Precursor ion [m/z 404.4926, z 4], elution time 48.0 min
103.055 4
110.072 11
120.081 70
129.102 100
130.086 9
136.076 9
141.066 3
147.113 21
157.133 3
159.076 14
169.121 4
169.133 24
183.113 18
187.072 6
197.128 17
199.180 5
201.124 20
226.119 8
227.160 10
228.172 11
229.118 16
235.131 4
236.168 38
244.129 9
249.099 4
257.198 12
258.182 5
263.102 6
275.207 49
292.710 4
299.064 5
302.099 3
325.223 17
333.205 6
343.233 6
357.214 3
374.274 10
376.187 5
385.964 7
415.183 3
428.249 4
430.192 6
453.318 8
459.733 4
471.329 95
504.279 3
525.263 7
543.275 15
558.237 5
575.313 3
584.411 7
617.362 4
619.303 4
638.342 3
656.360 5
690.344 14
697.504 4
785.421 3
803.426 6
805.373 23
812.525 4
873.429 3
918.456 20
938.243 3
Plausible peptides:
1. LDADKIFDLLPVKK - almost certain, 99%
Error: +1.3 ppm
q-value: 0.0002
Taxon: Salmo salar
Order not fixed by the main ion series: L1-D2, A3-D4
Peak identities: y1 +K at 147.113, y2 +K at 275.207, y3 +V at 374.274, y4 +P at 471.329, y4(2+) at 236.168, y5 +L at 584.411, y5(2+) at 292.710, y6 +L at 697.504, y7 +D at 812.525, b2 +LD at 229.118, b4 +AD at 415.183, b5 +K at 543.275, b6 +I at 656.360, b7 +F at 803.426, b8 +D at 918.456, b8(2+) at 459.733, y1-18 at 129.102, y1-17 at 130.086, y2-18 at 257.198, y2-17 at 258.182, y4-18 at 453.318, b5-18 at 525.263, b7-18 at 785.421, a2 at 201.124, int DA-28 at 159.076, int PV-28 at 169.133, int DA at 187.072, int PV at 197.128, int VK at 228.172, int DK at 244.129, int FD at 263.102, int DAD at 302.099, int PVK at 325.223, int DKI at 357.214, int IFD at 376.187, int ADKI at 428.249, int DADK at 430.192, int DKIF at 504.279, imm F at 120.081

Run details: The sample derives from Salmo salar. Sample conditions: material: blood serum. Digestion enzyme: trypsin. How were the spectra acquired? On Q Exactive, using HCD.